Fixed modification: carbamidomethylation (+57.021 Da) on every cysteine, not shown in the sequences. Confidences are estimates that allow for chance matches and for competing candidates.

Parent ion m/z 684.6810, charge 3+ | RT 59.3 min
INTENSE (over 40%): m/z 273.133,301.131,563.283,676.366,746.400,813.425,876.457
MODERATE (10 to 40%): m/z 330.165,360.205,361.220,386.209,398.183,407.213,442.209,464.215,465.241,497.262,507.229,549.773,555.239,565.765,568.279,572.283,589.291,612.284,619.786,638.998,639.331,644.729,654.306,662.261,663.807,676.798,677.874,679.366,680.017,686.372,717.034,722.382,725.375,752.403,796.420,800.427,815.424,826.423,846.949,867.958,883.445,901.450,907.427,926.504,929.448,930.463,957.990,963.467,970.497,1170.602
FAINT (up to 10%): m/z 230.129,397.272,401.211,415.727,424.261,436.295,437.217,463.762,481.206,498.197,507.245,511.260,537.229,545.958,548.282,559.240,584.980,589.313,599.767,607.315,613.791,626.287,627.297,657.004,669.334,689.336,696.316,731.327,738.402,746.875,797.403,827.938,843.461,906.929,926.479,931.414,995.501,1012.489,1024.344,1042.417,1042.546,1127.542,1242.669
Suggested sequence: HYPYHIDSLIHLSDVSR
Match probability: 99%
Modified residues: none; Chemical formula: C93H138N26O27; Monoisotopic mass: 2051.0225 Da; Error: -0.6 ppm; Intensity explained: 42%; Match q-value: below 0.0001; Observed mass: 2051.021 Da; Order not fixed by the main ion series: I6-S8, S13-D14, V15-R17
Fragment matches: 273.133 -> a(2); 301.131 -> b(2); 361.220 -> y(3); 398.183 -> b(3); 407.213 -> y(7)^2; 463.762 -> y(8)^2; 507.229 -> b(8)^2; 563.283 -> y(5); 638.998 -> y(16)^3; 639.331 -> y(16)^3 isotope; 676.366 -> y(6); 677.874 -> y(12)^2; 746.400 -> y(13)^2; 813.425 -> y(7); 827.938 -> y(14)^2; 867.958 -> y(15)-NH3^2; 876.457 -> y(15)^2; 926.504 -> y(8); 930.463 -> b(16)-H2O^2; 957.990 -> y(16)^2

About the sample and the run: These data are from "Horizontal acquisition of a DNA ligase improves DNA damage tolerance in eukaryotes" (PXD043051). The sample under study is from Adineta vaga. Sample conditions: material: whole animal soluble protein extract. Digestion of the proteins employed trypsin. Instrument used: timsTOF Pro.